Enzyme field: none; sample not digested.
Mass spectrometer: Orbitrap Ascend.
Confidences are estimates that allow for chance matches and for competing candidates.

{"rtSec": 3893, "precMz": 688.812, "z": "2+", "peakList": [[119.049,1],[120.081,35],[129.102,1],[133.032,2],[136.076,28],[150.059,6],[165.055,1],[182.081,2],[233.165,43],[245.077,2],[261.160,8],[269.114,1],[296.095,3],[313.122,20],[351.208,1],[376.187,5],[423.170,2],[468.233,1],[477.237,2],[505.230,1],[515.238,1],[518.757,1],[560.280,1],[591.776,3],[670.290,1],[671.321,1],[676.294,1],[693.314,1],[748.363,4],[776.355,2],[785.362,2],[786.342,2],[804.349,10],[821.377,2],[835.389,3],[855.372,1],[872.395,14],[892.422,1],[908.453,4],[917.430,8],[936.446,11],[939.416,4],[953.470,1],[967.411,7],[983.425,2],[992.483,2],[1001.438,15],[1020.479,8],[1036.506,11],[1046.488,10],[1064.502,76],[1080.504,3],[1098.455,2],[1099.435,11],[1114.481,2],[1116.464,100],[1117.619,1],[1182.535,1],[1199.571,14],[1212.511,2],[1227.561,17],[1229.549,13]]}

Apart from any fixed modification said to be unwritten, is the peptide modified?
Negative.

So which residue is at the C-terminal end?
Methionine, i.e. M.

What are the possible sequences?
FLDESRSTQYM
Confidence in the match: 99%

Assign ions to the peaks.
| m/z | ion |
|---|---|
| 120.081 | immonium F |
| 136.076 | immonium Y |
| 150.059 | y1 |
| 233.165 | a2 |
| 245.077 | int. DE |
| 261.160 | b2 |
| 313.122 | y2 |
| 376.187 | b3 |
| 423.170 | y3-18 |
| 477.237 | a4 |
| 505.230 | b4 |
| 748.363 | b6 |
| 785.362 | y6 |
| 835.389 | b7 |
| 855.372 | y7-17 |
| 872.395 | y7 |
| 908.453 | a8 |
| 936.446 | b8 |
| 983.425 | y8-18 |
| 1001.438 | y8 |
| 1036.506 | a9 |
| 1046.488 | b9-18 |
| 1064.502 | b9 |
| 1098.455 | y9-18 |
| 1099.435 | y9-17 |
| 1116.464 | y9 |
| 1199.571 | a10 |
| 1212.511 | y10-17 |
| 1227.561 | b10 |
| 1229.549 | y10 |

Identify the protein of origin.
RuvB-like 2 (RUVBL2, Q9Y230), residues 433 to 443.

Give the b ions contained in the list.
b2, b3, b4, b6, b7, b8, b9 and b10.